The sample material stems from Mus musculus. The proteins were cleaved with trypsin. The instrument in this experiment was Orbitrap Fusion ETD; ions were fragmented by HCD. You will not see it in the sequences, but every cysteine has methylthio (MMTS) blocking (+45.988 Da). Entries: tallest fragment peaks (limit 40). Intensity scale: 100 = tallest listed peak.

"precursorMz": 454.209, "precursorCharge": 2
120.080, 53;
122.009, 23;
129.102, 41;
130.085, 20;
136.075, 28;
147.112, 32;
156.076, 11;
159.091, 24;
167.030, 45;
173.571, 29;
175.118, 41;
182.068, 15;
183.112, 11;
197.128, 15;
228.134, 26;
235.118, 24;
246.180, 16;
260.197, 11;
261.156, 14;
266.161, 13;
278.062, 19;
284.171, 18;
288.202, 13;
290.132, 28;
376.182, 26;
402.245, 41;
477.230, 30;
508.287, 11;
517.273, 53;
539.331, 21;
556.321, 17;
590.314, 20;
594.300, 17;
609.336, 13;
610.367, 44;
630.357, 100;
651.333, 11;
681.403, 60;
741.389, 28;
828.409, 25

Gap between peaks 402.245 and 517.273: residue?
The distance between the peaks is 115.028, which fits the residue mass of aspartate (D), 115.027.

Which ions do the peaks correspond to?
- 175.118: y1 +R
- 288.202: y2 +L
- 402.245: y3 +N
- 517.273: y4 +D
- 630.357: y5 +L
- 278.062: b2 +CQ
- 741.389: y6-NH3
- 122.009: a1

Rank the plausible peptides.
CQLDNLR, probability 99%

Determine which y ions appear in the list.
y1, y2, y3, y4 and y5.

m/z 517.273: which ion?
That's y4 at m/z 517.273, in other words the last 4 residues (DNLR), charge 1+.

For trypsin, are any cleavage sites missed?
Missed sites: 0.

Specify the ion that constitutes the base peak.
The ion observed at m/z 630.357 is y5. It represents the last 5 residues (LDNLR), charge 1+.